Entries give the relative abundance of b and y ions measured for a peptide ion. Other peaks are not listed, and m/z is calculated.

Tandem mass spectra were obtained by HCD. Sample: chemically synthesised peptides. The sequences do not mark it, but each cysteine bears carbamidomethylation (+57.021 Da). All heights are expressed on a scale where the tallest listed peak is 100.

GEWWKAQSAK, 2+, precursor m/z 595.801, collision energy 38
  147.113, 38% (y1)
  187.071, 21% (b2)
  218.150, 20% (y2)
  305.182, 38% (y3)
  316.690, 1% (y6++)
  373.151, 33% (b3)
  409.730, 5% (y7++)
  433.241, 25% (y4)
  502.769, 9% (y8++)
  504.278, 100% (y5)
  559.230, 5% (b4)
  567.291, 1% (y9++)
  632.373, 100% (y6)
  758.362, 8% (b6)
  818.452, 70% (y7)
  886.421, 2% (b7)
  973.453, 1% (b8)
  1004.531, 9% (y8)

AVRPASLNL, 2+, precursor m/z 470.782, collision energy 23
  132.102, 27% (y1)
  171.113, 7% (b2)
  246.145, 41% (y2)
  291.672, 3% (b6++)
  327.214, 23% (b3)
  348.214, 10% (b7++)
  359.229, 3% (y3)
  405.235, 40% (b8++)
  495.304, 11% (b5)
  582.336, 49% (b6)
  614.351, 9% (y6)
  695.420, 100% (b7)
  770.452, 6% (y7)
  809.463, 67% (b8)

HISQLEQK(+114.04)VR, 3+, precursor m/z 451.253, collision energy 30
  175.119, 30% (y1)
  233.624, 3% (b4++)
  251.150, 38% (b2)
  274.187, 30% (y2)
  290.166, 6% (b5++)
  338.182, 11% (b3)
  466.241, 89% (b4)
  516.325, 49% (y3)
  579.325, 53% (b5)
  644.384, 100% (y4)
  708.367, 16% (b6)
  773.426, 39% (y5)
  836.426, 7% (b7)
  886.510, 5% (y6)

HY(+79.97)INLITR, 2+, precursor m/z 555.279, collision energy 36
  175.119, 35% (y1)
  276.167, 19% (y2)
  381.096, 78% (b2)
  389.251, 14% (y3)
  494.180, 8% (b3)
  502.335, 11% (y4)
  608.223, 19% (b4)
  616.378, 33% (y5)
  721.307, 26% (b5)
  729.462, 92% (y6)
  834.391, 6% (b6)
  972.491, 100% (y7)

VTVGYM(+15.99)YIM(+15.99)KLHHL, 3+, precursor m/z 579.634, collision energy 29
  132.102, 6% (y1)
  136.078, 18% (Y immonium)
  201.123, 57% (b2)
  269.161, 39% (y2)
  357.213, 2% (b4)
  406.220, 14% (y3)
  519.304, 5% (y4)
  535.794, 3% (y8++)
  609.312, 14% (y9++)
  647.399, 7% (y5)
  690.844, 16% (y10++)
  719.354, 100% (y11++)
  768.889, 87% (y12++)
  794.434, 10% (y6)
  819.413, 45% (y13++)
  907.518, 6% (y7)
  1070.582, 10% (y8)
  1217.617, 1% (y9)

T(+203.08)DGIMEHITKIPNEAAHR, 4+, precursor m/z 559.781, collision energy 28
  175.119, 17% (y1)
  397.699, 91% (y7++)
  454.252, 20% (y4)
  583.295, 6% (y5)
  606.321, 60% (y16+++)
  625.354, 7% (y11++)
  693.884, 21% (y12++)
  697.338, 9% (y6)
  758.405, 16% (y13++)
  794.390, 100% (y7)
  823.925, 42% (y14++)
  907.474, 16% (y8)
  908.978, 25% (y16++)

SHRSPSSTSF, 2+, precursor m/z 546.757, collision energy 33
  166.086, 95% (y1)
  225.098, 30% (b2)
  253.118, 100% (y2)
  326.662, 33% (b6++)
  370.178, 23% (b7++)
  381.199, 20% (b3)
  420.702, 52% (b8++)
  652.316, 20% (b6)
  739.348, 39% (b7)
  840.396, 39% (b8)
  868.416, 24% (y8)
  927.428, 23% (b9)

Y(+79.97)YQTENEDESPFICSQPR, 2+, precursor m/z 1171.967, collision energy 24
  272.172, 38% (y2)
  400.230, 7% (y3)
  407.100, 9% (b2)
  487.262, 23% (y4)
  535.159, 19% (b3)
  636.207, 6% (b4)
  647.293, 77% (y5)
  760.377, 22% (y6)
  765.249, 9% (b5)
  879.292, 16% (b6)
  968.921, 13% (y16++)
  1004.498, 100% (y8)
  1008.335, 18% (b7)
  1091.530, 44% (y9)
  1220.573, 14% (y10)
  1252.404, 6% (b9)
  1335.600, 20% (y11)
  1339.436, 17% (b10)
  1464.642, 8% (y12)
  1578.685, 27% (y13)
  1696.641, 9% (b13)
  1808.776, 6% (y15)

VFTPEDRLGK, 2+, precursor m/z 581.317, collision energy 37
  147.113, 2% (y1)
  204.134, 3% (y2)
  247.144, 51% (b2)
  317.218, 2% (y3)
  348.192, 7% (b3)
  407.725, 55% (y7++)
  458.248, 11% (y8++)
  473.319, 14% (y4)
  588.346, 20% (y5)
  717.389, 21% (y6)
  814.442, 100% (y7)
  915.489, 34% (y8)
  1062.558, 7% (y9)